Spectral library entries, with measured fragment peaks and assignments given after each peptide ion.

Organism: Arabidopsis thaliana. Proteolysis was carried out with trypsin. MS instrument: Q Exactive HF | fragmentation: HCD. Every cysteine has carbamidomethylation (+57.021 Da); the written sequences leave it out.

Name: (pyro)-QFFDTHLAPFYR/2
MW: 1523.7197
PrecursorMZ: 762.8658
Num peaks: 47
102.055 47
110.072 411 H immonium
120.081 399 F immonium
129.102 291
130.065 86
130.086 75
136.076 246 Y immonium
141.102 69 int. AP-CO
147.112 224
169.097 253 int. AP
170.059 45
173.128 53
175.119 238 y1
194.904 72
201.122 62
211.144 69
211.964 45
215.139 91
217.080 57 int. DT
228.136 61
239.113 83 int. TH
243.134 179
251.151 50 int. HL
258.144 67
263.103 64 int. FD
282.183 87 int. LAP
302.079 324
338.180 44 y2
375.250 41
452.244 234 y7++
502.768 70 y8++
503.267 99
543.077 48
582.304 999 y4
653.340 940 y5
680.858 54
713.305 58
731.313 161 a6
741.300 88 b6-H2O
753.877 222
759.316 433 b6
766.425 547 y6
782.385 70
844.398 69 a7
872.392 237 b7
903.484 338 y7
943.429 245 b8
Assignment confidence: very strong, 99%

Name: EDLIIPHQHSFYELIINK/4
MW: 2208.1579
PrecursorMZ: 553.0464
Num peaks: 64
102.055 222 a1
110.072 130 H immonium
120.081 486 F immonium
129.103 462 y1-H2O
130.087 101 y1-NH3
136.076 599 Y immonium
147.113 353 y1
181.060 127
199.072 89
199.181 901 int. LI-CO
201.123 86 int. DL-CO
208.919 65
226.119 478
227.065 102 b2-H2O
227.175 657 int. LI
229.119 77 int. DL
235.119 238 int. PH
244.130 228 y2-NH3
244.165 81 y4++
245.076 93 b2
261.155 883 y2
266.126 64 int. HQ
294.142 79
302.073 289
339.202 85
340.148 108 b3-H2O
342.202 99 int. DLI
346.708 106
358.160 100 b3
374.239 999 y3
382.227 430
407.226 96
410.216 63
417.748 72
425.240 393
453.234 514 b4-H2O
459.264 422
487.325 652 y4
491.744 76
494.782 74
499.723 78
500.236 112 int. PHQH
513.725 130
542.955 108
566.321 71 b5-H2O
570.265 267
574.635 85
579.330 120
600.409 383 y5
626.811 80
627.323 87
683.347 83
692.411 257
729.450 333 y6
758.837 67
765.402 129
796.389 133
804.900 73
805.402 86
813.423 410 y13++
892.512 79 y7
1026.443 323
1139.507 118
1252.629 69
Assignment confidence: very strong, 99%